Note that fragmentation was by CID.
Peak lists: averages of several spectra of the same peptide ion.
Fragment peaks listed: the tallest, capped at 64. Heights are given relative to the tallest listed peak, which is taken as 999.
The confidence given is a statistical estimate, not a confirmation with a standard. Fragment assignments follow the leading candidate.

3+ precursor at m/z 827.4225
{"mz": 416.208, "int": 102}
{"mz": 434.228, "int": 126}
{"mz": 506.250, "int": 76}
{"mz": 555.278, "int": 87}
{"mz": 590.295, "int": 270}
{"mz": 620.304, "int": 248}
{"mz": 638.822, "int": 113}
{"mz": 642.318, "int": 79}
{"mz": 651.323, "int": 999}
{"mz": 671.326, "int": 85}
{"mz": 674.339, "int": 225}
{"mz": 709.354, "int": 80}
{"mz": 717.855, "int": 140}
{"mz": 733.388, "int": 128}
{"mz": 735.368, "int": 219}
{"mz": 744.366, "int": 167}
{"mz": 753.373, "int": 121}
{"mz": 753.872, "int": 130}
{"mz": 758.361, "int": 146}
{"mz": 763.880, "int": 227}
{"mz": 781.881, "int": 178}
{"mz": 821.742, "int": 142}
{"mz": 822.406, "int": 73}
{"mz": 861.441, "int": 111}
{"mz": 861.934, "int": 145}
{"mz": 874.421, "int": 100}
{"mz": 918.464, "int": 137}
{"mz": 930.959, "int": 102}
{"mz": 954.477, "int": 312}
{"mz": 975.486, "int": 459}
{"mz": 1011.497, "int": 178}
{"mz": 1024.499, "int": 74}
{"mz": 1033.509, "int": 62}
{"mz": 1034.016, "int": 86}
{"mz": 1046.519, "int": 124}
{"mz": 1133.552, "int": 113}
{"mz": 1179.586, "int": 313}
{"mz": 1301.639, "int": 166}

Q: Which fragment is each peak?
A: 416.208: b_4; 434.228: y_4; 506.250: b_11^2; 590.295: b_13^2; 620.304: y_5; 638.822: b_14^2; 642.318: y_13-H2O^2; 651.323: y_13^2; 671.326: b_7; 674.339: b_15^2; 717.855: b_16^2; 733.388: y_6; 735.368: y_15^2; 744.366: b_17-H2O^2; 753.373: b_17^2; 753.872: b_17^2+i; 758.361: b_8; 763.880: y_16^2; 781.881: b_18^2; 821.742: prec-NH3^3; 861.441: y_7; 861.934: y_18^2; 874.421: b_20^2; 918.464: y_8; 930.959: b_21^2; 954.477: b_10; 975.486: y_9; 1011.497: b_11; 1024.499: y_22-NH3^2; 1046.519: y_10; 1133.552: y_11; 1179.586: b_13; 1301.639: y_13

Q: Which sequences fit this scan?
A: KEASPASSPVGPAPASAGGQIWSATR [99%]

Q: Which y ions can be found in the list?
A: y4, y5, y6, y7, y8, y9, y10, y11, y13, y15, y16 and y18.

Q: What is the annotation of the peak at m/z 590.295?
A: The identity of the m/z 590.295 peak is b_13^2: the first 13 residues (KEASPASSPVGPA), charge 2+.